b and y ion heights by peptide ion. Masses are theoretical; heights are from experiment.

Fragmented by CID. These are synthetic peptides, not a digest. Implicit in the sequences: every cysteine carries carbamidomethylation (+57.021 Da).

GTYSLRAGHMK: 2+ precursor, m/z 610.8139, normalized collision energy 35
278.153   194 <y2>
406.732   28 <y7^2+>
409.172   42 <b4>
415.212   111 <y3>
450.248   125 <y8^2+>
472.234   569 <y4>
522.256   69 <b5>
531.779   444 <y9^2+>
537.761   999 <b10^2+>
543.271   153 <y5>
582.303   194 <y10^2+>
678.357   180 <b6>
699.372   208 <y6>
749.394   83 <b7>
806.416   194 <b8>
812.456   125 <y7>
899.488   264 <y8>
943.474   694 <b9>
1062.551   83 <y9>
1074.515   375 <b10>

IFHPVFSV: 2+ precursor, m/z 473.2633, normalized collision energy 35
205.118   557 <y2>
261.160   38 <b2>
352.187   230 <y3>
371.208   154 <b6^2+>
398.219   365 <b3>
414.724   980 <b7^2+>
416.721   19 <y7^2+>
451.255   154 <y4>
548.308   288 <y5>
594.340   442 <b5>
685.367   77 <y6>
741.408   999 <b6>
828.440   884 <b7>
832.435   38 <y7>

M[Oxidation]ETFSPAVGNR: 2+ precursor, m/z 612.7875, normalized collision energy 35
175.119   20 <y1>
258.648   10 <y5^2+>
277.085   450 <b2>
289.162   40 <y2>
307.174   30 <y6^2+>
346.183   689 <y3>
350.690   20 <y7^2+>
378.133   290 <b3>
445.252   200 <y4>
474.749   30 <y9^2+>
516.289   60 <y5>
525.201   150 <b4>
539.270   20 <y10^2+>
700.374   999 <y7>
709.286   10 <b6>
780.323   80 <b7>
847.442   779 <y8>
879.392   350 <b8>
936.413   20 <b9>
948.490   619 <y9>
1050.456   30 <b10>
1077.532   30 <y10>